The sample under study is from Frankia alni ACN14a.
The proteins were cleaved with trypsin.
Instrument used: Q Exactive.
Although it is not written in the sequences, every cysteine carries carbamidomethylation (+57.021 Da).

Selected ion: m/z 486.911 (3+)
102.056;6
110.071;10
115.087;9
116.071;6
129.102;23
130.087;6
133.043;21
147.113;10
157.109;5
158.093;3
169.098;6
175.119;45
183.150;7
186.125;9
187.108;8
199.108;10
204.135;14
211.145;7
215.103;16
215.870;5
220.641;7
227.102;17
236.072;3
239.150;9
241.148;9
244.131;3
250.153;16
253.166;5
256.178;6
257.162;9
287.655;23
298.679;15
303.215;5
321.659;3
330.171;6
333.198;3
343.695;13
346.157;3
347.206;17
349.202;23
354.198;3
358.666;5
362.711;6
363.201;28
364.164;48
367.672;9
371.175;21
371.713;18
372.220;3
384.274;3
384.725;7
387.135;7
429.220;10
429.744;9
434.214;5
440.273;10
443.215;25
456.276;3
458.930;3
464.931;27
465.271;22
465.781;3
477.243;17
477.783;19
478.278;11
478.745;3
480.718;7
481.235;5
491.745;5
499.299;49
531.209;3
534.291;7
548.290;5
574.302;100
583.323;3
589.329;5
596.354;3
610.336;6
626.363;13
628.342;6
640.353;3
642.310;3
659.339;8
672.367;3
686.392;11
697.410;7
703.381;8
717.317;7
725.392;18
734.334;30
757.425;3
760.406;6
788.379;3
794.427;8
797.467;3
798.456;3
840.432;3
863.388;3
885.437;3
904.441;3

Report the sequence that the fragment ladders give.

For precursor m/z 486.911 and charge 3+: neutral mass 1457.711 Da.

Starting from water plus a proton (19.018), the y series reads from the C-terminus:
y1 147.113: +128.095 = K
y2 204.135: +57.022 = G
y3 364.164: +160.029 = C(+57.02)
y4 477.243: +113.079 = L/I
y5 574.302: +97.059 = P
y6 734.334: +160.032 = C(+57.02)
y7 863.388: +129.054 = E
Gap between the last y ion and the whole peptide (MH+): 595.33 = a gap that this step does not resolve

We read the b series from the N-terminus, starting from a proton (1.007):
b2 256.178: +255.171 = perhaps R + V (order unknown)
b3 384.274: +128.096 = K
b4 499.299: +115.025 = D
b5 596.354: +97.055 = P
b6 725.392: +129.038 = E
b7 885.437: +160.045 = C(+57.02)

These singly charged ions give only part of the sequence: <gap 255.171>KDPECPLCGK. I and L are not distinguished.

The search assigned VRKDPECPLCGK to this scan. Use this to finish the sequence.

Gap 255.171 -> VR (255.170)
Calculated mass 1457.712 Da; observed 1457.711 Da.

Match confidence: secure
What each peak is: y1 (147.11), y2 (204.14), y3 (364.16), y4 (477.24), y5 (574.30), y5 2+ (287.66), y6 (734.33), y6 2+ (367.67), y7 (863.39), y8 2+ (480.72), b2 (256.18), b3 (384.27), b4 (499.30), b4 2+ (250.15), b5 (596.35), b5 2+ (298.68), b6 (725.39), b6 2+ (363.20), b7 (885.44), b7 2+ (443.22), b8 2+ (491.75), b9 2+ (548.29), y1-H2O (129.10), y1-NH3 (130.09), y2-H2O (186.13), y2-NH3 (187.11), y3-H2O (346.16), y6-NH3 (717.32), b2-NH3 (239.15), b4-H2O 2+ (241.15), b6-H2O 2+ (354.20), b7-H2O 2+ (434.21), precursor-NH3 3+ (481.24), PL-CO internal (183.15), PE-CO internal (199.11), PL internal (211.15), PE internal (227.10), KD internal (244.13), CPL internal (371.18), PEC internal (387.14), CPLC internal (531.21), immonium E (102.06), immonium C(cam) (133.04)